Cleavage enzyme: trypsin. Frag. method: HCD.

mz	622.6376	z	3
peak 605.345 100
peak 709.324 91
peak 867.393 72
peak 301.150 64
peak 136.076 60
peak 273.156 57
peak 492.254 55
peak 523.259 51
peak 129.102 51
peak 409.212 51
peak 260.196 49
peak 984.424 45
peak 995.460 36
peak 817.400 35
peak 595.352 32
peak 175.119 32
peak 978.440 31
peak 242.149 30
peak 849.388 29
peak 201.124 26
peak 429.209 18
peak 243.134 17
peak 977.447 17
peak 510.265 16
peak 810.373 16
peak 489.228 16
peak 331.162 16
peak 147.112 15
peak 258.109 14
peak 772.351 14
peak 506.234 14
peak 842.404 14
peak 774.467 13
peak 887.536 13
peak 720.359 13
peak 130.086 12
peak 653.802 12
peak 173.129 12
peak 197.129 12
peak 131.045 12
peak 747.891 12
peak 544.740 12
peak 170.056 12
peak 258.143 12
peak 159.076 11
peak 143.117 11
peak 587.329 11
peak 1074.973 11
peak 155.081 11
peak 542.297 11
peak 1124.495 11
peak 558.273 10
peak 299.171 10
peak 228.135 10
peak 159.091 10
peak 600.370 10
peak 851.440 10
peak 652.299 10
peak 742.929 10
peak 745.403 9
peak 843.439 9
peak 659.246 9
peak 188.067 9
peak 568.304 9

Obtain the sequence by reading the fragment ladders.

Precursor at m/z 622.6376 and 3+, hence neutral mass 1864.891 Da.

The y ions, taken from the C-terminus, build up from water plus a proton (19.018):
y1 175.119: +156.101 = R
y? 523.259: +348.140 = a stretch of undetermined residues
y? 652.299: +129.040 = E
y? 709.324: +57.025 = G
y? 810.373: +101.049 = T
y? 867.393: +57.020 = G
y? 995.460: +128.067 = Q
y? 1124.495: +129.035 = E
How far from the last y ion to MH+? 741.40 = a stretch of undetermined residues

b ladder, read from the N-terminal end, beginning with a proton (1.007):
b1 131.045: +130.038 = S with the terminal +43.01
b2 188.067: +57.022 = G
b3 301.150: +113.083 = L/I
b4 429.209: +128.059 = Q
b5 542.297: +113.088 = L/I

Across the two ladders, b 542.297 to the complement of y 1124.495: 200.11 = perhaps L/I + S, or T + V (order unknown)

These singly charged ions give only part of the sequence: (+43.01)-SGLQL{200.11}EQGTGE{348.140}R. L stands for leucine or isoleucine, which have the same mass.

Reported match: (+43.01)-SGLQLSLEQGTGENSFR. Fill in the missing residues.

200.11 = SL (calculated 200.116)
348.140 = NSF (calculated 348.143)
Whole peptide: calculated 1864.892 Da, measured 1864.891.

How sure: almost certain
Explained peaks: b1 at 131.045 | GT internal at 159.076 | b2-H2O at 170.056 | LS-CO internal at 173.129 | y1 at 175.119 | b2 at 188.067 | LS internal at 201.124 | LQ internal at 242.149 | LE internal at 243.134 | EQ internal at 258.109 | a3 at 273.156 | GLQ internal at 299.171 | b3 at 301.150 | b4 at 429.209 | y9-H2O++ at 489.228 | y4-NH3 at 506.234 | y4 at 523.259 | b5 at 542.297 | y5 at 652.299 | y12-H2O++ at 653.802 | y6 at 709.324 | y7 at 810.373 | y8-H2O at 849.388 | y8 at 867.393 | y9-H2O at 977.447 | y9 at 995.460 | y10 at 1124.495